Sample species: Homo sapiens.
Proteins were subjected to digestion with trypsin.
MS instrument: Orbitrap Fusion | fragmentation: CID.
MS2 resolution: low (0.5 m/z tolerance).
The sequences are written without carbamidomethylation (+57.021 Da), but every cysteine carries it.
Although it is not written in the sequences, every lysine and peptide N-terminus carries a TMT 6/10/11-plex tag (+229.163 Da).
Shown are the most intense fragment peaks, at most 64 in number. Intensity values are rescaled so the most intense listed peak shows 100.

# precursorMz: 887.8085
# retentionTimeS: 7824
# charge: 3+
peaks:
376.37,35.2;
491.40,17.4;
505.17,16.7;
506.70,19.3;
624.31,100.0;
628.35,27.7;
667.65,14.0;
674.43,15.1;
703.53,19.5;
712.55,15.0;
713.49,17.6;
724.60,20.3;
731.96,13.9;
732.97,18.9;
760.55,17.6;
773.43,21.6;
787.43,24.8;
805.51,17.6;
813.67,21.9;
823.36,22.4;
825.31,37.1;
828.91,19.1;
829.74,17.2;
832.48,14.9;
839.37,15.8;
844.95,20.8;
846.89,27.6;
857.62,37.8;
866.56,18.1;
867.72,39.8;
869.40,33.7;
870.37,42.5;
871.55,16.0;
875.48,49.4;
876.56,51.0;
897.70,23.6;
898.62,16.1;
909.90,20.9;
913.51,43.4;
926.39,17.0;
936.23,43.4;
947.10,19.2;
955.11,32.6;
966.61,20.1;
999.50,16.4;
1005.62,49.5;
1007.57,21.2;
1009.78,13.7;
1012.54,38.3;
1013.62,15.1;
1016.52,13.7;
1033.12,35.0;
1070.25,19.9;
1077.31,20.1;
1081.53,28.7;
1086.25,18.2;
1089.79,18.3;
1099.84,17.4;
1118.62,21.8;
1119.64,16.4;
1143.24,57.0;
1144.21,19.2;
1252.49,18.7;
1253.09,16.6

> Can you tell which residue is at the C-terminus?
That is lysine (K).

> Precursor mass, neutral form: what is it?
2660.404 Da, where the mass equals 3 times (m/z − 1.00728).

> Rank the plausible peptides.
ALALDEAVSQSTQITEFHDK 99%

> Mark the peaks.
376.37 y1+
491.40 y2+
628.35 y3+
674.43 y9++
713.49 b5+
825.31 y12++
828.91 b14++
913.51 b7+
1005.62 y6+
1012.54 b8+
1013.62 b8+ iso1
1086.25 b18++
1118.62 y7+
1119.64 y7+ iso1

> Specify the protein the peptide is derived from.
Microtubule-actin cross-linking factor 1, isoforms 6/7 (MACF1, O94854), residues 2007 to 2026.

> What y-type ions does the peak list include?
y1, y2, y3, y6, y7, y9 and y12.

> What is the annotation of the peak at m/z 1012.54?
The ion b8+ accounts for m/z 1012.54: the first 8 residues (ALALDEAV), charge 1+.